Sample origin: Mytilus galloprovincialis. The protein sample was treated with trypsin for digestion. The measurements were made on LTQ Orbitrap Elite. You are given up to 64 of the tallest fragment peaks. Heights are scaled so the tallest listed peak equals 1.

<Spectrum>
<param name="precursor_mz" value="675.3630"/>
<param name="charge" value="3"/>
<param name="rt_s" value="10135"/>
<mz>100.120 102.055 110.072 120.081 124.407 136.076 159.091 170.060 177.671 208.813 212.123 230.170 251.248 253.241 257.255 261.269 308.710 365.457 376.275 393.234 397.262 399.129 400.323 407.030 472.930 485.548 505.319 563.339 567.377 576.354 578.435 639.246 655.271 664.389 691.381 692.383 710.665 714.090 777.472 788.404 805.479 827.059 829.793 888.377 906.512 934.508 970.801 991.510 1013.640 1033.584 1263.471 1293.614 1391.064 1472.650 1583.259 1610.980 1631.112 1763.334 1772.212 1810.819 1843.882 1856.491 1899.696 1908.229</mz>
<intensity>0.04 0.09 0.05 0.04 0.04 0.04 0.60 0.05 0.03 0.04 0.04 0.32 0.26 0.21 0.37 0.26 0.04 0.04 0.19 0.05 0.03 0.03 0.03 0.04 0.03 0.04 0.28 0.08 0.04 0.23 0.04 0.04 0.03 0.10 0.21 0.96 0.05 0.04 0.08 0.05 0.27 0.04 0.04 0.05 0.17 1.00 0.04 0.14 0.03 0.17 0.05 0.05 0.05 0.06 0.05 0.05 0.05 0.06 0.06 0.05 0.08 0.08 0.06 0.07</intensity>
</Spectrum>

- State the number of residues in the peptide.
  13 amino acid residues.

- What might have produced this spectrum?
  1. (+229.16)-YLGEIEVWNDAEK(+229.16) (prob. 0.99)

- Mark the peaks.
  376.28 [y1+], 505.32 [y2+], 576.35 [y3+], 691.38 [y4+], 991.51 [y6+], 393.23 [b1+], 563.34 [b3+], 692.38 [b4+], 934.51 [b6+], 1033.58 [b7+], 788.40 [y5-NH3+], 664.39 [a4+], 906.51 [a6+], 102.06 [Imm-E], 136.08 [Imm-Y], 159.09 [Imm-W], 230.17 [intact tag]

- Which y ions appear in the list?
  y1, y2, y3, y4 and y6.

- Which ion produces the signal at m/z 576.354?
  At m/z 576.354 the ion is y3+, which denotes the last 3 residues (AEK), charge 1+.

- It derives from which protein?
  threonine--tRNA ligase (MGAL_10B042601, A0A8B6C556), residues 511 to 523.

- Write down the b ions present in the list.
  b1, b3, b4, b6 and b7.